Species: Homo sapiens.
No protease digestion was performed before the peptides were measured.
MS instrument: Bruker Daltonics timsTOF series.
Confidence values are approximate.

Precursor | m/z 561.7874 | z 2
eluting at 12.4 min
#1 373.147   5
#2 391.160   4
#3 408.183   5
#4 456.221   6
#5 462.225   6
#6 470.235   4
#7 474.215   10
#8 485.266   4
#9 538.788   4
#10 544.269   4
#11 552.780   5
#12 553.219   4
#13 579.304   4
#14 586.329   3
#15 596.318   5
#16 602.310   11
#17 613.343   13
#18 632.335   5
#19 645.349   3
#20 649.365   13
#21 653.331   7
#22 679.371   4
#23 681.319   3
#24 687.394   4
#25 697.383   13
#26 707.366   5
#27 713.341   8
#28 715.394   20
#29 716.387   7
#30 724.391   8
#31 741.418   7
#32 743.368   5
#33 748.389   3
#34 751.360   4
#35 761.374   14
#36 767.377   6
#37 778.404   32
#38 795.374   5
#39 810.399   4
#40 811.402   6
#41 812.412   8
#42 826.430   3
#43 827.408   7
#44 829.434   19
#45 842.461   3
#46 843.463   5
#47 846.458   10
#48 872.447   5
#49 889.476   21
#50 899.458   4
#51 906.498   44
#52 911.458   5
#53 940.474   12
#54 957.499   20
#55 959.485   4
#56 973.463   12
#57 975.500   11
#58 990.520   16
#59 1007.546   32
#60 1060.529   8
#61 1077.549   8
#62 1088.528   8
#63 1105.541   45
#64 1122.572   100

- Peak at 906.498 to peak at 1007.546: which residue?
  The gap equals 101.048 and corresponds to threonine (T), which has a residue mass of 101.048.

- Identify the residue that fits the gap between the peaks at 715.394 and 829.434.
  The gap is 114.040, which matches asparagine (N), residue mass 114.043.

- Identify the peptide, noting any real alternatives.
  DTKEKINQF
Estimated probability: 0.99

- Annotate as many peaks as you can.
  [(391.160, "y3-NH3"), (408.183, "y3"), (474.215, "b4"), (485.266, "int. EKIN"), (552.780, "p-H2O++"), (602.310, "b5"), (632.335, "y5-NH3"), (649.365, "y5"), (687.394, "a6"), (697.383, "b6-H2O"), (715.394, "b6"), (716.387, "b6 isotope"), (761.374, "y6-NH3"), (778.404, "y6"), (812.412, "b7-NH3"), (829.434, "b7"), (889.476, "y7-NH3"), (906.498, "y7"), (940.474, "b8-NH3"), (957.499, "b8"), (990.520, "y8-NH3"), (1007.546, "y8"), (1122.572, "p")]

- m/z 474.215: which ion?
  The peak at m/z 474.215 is assigned to b4, which represents the first 4 residues (DTKE), charge 1+.